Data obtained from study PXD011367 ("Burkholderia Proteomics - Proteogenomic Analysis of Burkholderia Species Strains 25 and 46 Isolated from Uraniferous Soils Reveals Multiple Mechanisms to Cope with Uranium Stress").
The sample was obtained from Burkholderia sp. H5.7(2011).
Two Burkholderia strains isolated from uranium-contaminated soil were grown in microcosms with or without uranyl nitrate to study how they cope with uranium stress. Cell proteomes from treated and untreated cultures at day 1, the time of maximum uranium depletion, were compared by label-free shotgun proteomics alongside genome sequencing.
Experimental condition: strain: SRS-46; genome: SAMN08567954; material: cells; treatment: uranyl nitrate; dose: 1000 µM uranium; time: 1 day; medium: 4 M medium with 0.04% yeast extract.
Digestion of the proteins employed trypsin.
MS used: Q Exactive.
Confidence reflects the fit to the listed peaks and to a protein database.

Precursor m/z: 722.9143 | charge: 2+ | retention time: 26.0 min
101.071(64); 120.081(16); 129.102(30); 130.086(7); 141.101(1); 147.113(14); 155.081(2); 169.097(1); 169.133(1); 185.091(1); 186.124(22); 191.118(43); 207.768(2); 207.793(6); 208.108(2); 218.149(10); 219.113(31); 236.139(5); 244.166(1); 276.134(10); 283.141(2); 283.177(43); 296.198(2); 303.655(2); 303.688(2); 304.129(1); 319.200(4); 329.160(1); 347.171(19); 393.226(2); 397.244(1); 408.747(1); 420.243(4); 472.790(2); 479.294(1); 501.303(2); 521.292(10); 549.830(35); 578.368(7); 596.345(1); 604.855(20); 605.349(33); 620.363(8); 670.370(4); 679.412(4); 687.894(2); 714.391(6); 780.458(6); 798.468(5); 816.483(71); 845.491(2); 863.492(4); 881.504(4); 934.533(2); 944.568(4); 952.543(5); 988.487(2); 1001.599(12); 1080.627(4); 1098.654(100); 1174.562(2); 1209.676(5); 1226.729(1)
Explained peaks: 1098.654: y11; 816.483: y8; 101.071: Imm-Q; 283.177: internal PGK; 191.118: a2; 549.830: y11++; 605.349: y12-NH3++; 219.113: b2; 129.102: y1-H2O; 186.124: internal GK; 604.855: y12-H2O++; 347.171: b3; 120.081: Imm-F; 147.113: y1; 1001.599: y10; 521.292: y5; 218.149: y2; 276.134: internal FQ; 620.363: y6; 578.368: internal PGKPVV; 130.086: y1-NH3; 714.391: parent-NH3++; 798.468: y8-H2O; 1209.676: b12-H2O; 1080.627: y11-H2O; 944.568: y9; 420.243: y4; 319.200: y3; 472.790: y9++; 155.081: internal PG; 296.198: internal PVV; 501.303: y10++; 283.141: internal QPG; 479.294: internal PGKPV; 397.244: internal PVVT; 408.747: y8++; 329.160: b3-H2O
Match: AFQPGKPVVTTTAK
Match probability: 99%
Other candidates: nothing close
Modified residues: none | Chemical formula: C66H109N17O19 | Theoretical neutral mass: 1443.8086 Da | Error: +3.8 ppm | Cleavages seen: 11 of 13 | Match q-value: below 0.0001 | Residues the ladder does not order: A1-F2, P7-V8